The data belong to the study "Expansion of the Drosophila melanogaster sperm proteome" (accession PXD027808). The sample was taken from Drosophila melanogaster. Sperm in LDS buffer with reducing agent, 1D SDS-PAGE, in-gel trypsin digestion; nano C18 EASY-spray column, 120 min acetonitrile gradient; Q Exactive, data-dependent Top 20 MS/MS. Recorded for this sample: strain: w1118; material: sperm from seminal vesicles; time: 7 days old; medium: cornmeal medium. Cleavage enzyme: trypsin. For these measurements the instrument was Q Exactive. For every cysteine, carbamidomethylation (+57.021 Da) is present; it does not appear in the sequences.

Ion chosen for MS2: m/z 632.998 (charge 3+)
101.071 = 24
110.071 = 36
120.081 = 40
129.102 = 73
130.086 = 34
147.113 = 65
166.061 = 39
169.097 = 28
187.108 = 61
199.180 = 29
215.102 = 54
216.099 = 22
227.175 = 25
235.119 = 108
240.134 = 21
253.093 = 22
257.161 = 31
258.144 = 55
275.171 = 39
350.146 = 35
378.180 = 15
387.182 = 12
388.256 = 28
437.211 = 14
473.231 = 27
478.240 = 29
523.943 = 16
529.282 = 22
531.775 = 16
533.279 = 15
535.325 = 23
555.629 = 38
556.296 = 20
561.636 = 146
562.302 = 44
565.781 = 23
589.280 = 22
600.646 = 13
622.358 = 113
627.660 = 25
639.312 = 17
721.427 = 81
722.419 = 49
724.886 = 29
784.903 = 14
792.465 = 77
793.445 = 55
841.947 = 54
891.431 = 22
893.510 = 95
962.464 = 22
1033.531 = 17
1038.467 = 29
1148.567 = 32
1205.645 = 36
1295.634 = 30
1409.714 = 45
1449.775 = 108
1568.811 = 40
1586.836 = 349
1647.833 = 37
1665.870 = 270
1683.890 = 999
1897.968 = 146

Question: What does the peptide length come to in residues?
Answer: 17 residues in total.

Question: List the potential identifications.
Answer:
- VDPHDKPSQTAVSFLQK, 99%

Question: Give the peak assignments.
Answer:
147.113: y1 +K
275.171: y2 +Q
388.256: y3 +L
535.325: y4 +F
622.358: y5 +S
721.427: y6 +V
792.465: y7 +A
893.510: y8 +T
1205.645: y11 +PSQ
724.886: y13^2 +DK
529.282: y14^3 +H
841.947: y15^2 +P
561.636: y15^3
215.102: b2 +VD
129.102: y1-18
130.086: y1-17
257.161: y2-18
258.144: y2-17
1568.811: y14-17
784.903: y14-17^2
1665.870: y15-17
187.108: a2
350.146: internal DPH
478.240: internal PHDK
101.071: Imm-Q
110.071: Imm-H
120.081: Imm-F